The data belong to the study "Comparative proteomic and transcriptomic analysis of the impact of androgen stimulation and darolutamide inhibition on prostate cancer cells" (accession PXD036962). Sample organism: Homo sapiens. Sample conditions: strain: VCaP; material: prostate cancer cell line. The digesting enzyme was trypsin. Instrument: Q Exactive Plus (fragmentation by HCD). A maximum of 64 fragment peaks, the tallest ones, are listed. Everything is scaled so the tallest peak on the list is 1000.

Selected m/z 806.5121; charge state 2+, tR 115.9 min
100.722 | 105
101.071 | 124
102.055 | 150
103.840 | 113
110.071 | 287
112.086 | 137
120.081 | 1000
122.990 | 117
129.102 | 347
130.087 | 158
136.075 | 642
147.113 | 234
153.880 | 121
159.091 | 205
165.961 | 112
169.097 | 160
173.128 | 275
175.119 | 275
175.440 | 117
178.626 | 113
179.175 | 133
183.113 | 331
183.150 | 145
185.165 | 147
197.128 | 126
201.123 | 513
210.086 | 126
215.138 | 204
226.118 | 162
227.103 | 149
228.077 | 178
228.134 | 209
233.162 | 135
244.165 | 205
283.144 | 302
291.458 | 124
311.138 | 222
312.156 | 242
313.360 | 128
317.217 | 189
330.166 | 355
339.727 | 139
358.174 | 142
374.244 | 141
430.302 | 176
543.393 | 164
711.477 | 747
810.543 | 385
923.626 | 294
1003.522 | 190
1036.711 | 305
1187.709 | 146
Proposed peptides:
1. VTEVFILVPALLGLK (99%)
Modified residues: none | Monoisotopic mass: 1611.0011 Da | Precursor mass error: +5.3 ppm | Explained intensity: 51% | Bonds covered: 9 of 14 | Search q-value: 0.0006 | Measured neutral mass: 1611.010 Da
Assignments: imm(E) (102.055), imm(F) (120.081), y1-18 (129.102), y1-17 (130.087), y1 (147.113), int(PA) (169.097), a2 (173.128), b2-18 (183.113), int(VP) (197.128), b2 (201.123), b3-18 (312.156), y3 (317.217), b3 (330.166), int(FIL) (374.244), y4 (430.302), y7 (711.477), y8 (810.543), y9 (923.626), y10 (1036.711)